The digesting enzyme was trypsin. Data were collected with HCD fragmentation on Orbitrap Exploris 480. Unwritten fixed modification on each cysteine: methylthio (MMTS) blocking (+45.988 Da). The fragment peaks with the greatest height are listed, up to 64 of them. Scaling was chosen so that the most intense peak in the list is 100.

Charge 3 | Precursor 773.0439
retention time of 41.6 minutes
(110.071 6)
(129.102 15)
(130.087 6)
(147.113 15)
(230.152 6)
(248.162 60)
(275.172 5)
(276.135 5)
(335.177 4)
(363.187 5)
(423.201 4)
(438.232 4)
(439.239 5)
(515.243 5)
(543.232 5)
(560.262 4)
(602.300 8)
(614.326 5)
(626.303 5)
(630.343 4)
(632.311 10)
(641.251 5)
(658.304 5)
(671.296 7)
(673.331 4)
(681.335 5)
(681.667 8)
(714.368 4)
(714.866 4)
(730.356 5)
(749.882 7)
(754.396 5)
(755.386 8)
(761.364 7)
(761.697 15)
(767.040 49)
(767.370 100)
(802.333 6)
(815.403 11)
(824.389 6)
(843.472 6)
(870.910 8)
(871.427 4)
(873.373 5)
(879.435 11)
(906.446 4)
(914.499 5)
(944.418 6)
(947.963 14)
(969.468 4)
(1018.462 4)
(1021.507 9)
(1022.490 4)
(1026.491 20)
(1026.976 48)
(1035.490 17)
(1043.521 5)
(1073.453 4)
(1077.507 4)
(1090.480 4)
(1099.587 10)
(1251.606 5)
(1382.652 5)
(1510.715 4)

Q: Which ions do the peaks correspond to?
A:
mz,ion
110.071,immonium H
129.102,y(1)-H2O
130.087,y(1)-NH3
147.113,y(1)
230.152,y(2)-H2O
248.162,y(2)
276.135,b(2)
363.187,y(3)
423.201,b(3)
543.232,b(4)-NH3
560.262,b(4)
614.326,y(12)(2+)
630.343,y(6)
632.311,y(18)(3+)
671.296,b(5)-NH3
681.335,y(19)(3+)
681.667,y(19)(3+) iso1
714.368,y(14)(2+)
714.866,y(14)(2+) iso1
730.356,y(20)(3+)
749.882,y(15)(2+)
767.040,parent-H2O(3+)
767.370,parent-NH3(3+)
802.333,b(6)-NH3
815.403,y(16)(2+)
843.472,y(8)
870.910,y(17)-NH3(2+)
873.373,b(7)-NH3
879.435,y(17)(2+)
914.499,y(9)
944.418,b(8)-NH3
947.963,y(18)(2+)
969.468,b(18)-NH3(2+)
1021.507,y(19)(2+)
1026.491,b(19)-H2O(2+)
1026.976,b(19)-NH3(2+)
1035.490,b(19)(2+)
1073.453,b(9)-NH3
1077.507,b(20)-NH3(2+)
1090.480,b(9)
1099.587,y(11)

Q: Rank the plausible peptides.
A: QFFHQMAAEQGQAGRPAVDTK, confident, 99%